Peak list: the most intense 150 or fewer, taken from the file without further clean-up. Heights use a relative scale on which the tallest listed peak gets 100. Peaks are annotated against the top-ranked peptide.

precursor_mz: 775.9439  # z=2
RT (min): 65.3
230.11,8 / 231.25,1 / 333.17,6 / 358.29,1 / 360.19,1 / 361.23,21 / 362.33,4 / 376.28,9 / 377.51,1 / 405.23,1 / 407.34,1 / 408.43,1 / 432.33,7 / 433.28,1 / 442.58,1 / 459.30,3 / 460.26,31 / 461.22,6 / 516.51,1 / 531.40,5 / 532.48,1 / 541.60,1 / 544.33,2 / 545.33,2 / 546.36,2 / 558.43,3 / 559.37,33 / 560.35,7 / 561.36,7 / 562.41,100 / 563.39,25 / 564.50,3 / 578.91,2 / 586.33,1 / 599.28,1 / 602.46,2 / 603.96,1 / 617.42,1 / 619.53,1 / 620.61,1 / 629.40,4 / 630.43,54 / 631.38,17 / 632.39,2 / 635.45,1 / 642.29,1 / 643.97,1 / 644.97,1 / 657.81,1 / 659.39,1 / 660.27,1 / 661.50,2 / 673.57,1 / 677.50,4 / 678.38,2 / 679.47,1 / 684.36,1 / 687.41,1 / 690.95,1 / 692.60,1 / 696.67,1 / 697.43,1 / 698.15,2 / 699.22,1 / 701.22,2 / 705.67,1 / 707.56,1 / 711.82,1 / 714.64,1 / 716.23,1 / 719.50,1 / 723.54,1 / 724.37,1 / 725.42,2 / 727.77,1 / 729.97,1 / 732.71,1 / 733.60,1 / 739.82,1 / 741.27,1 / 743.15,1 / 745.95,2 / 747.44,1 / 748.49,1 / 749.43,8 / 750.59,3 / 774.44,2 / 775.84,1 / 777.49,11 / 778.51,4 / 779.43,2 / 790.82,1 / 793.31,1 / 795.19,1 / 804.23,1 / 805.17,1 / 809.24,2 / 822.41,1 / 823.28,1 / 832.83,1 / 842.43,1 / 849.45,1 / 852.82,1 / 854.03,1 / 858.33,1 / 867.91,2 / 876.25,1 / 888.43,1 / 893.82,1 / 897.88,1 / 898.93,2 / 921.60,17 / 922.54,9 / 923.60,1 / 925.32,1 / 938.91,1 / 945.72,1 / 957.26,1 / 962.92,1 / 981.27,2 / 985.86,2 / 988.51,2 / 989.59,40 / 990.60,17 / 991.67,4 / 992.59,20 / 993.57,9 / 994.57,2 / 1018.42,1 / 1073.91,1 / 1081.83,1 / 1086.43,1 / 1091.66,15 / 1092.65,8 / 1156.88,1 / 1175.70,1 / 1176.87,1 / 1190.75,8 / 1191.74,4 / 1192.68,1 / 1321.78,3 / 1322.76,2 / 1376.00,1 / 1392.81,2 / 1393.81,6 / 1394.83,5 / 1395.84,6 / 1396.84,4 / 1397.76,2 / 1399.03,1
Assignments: 376.28 is y1 +K(tmt); 562.41 is y2 +W; 677.50 is y3 +D; 921.60 is y5 +FP; 992.59 is y6 +A; 1091.66 is y7 +V; 1190.75 is y8 +V; 361.23 is b1 +(tmt)-M; 460.26 is b2 +V; 559.37 is b3 +V; 630.43 is b4 +A; 989.59 is b7 +FPD; 545.33 is y2-NH3; 333.17 is a1; 432.33 is a2; 531.40 is a3; 602.46 is a4; 749.43 is a5; 362.33 is b1 M+1; 461.22 is b2 M+1; 560.35 is b3 M+1; 563.39 is y2 M+1; 631.38 is b4 M+1; 678.38 is y3 M+1; 922.54 is y5 M+1; 990.60 is b7 M+1; 993.57 is y6 M+1; 1092.65 is y7 M+1; 1191.74 is y8 M+1
Rank 1: (tmt)-MVVAFPDWK(tmt) (0.98)
Formula: C69[13C]8H117N13[15N]2O16S
Mass error: -0.0 ppm
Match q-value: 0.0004
Neutral mass: 1549.873 Da
Order not fixed by the main ion series: F5-P6

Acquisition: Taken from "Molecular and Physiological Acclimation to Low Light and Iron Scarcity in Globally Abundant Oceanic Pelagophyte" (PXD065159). This one is from Pelagomonas calceolata. Sample details: strain: CCMP1756; material: cells; medium: Aquil synthetic seawater; mixed conditions: iron replete, deplete and resupply at high and low light, day and night, plus pooled reference; fraction: 9. The enzyme used for digestion was trypsin. Instrument = LTQ Orbitrap Velos; fragmentation = CID. Expect fragment mass errors of up to 0.5 m/z.